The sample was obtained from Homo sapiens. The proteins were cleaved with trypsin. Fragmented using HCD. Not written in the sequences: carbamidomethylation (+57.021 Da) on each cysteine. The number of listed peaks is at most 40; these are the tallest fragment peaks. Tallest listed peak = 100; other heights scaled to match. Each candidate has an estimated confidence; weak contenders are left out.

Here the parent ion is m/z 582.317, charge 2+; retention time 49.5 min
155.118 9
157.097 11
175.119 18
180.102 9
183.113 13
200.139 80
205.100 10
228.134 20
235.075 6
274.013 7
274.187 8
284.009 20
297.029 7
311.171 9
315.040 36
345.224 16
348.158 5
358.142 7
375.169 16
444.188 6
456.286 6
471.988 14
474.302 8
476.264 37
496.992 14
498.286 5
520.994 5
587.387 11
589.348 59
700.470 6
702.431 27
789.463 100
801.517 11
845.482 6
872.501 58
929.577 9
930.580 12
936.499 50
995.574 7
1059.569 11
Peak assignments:
| m/z | ion |
|---|---|
| 789.463 | y7 |
| 200.139 | a2 |
| 589.348 | y5 |
| 872.501 | y8-CH4SO |
| 936.499 | y8 |
| 476.264 | y4 |
| 702.431 | y6 |
| 228.134 | b2 |
| 175.119 | y1 |
| 375.169 | b3 |
| 345.224 | y3 |
| 311.171 | b3-CH4SO |
| 274.187 | y2 |
| 358.142 | b3-NH3 |
| 235.075 | internal M(+15.99)S |
| 444.188 | b4-H2O |
| 348.158 | internal LM(+15.99)S |
Sequence: NLM(+15.99)SLLMAVR, probability 0.99
Elemental formula: C49H90N14O14S2; Monoisotopic mass: 1162.6202 Da; Taxon: Homo sapiens; Measured neutral mass: 1162.619 Da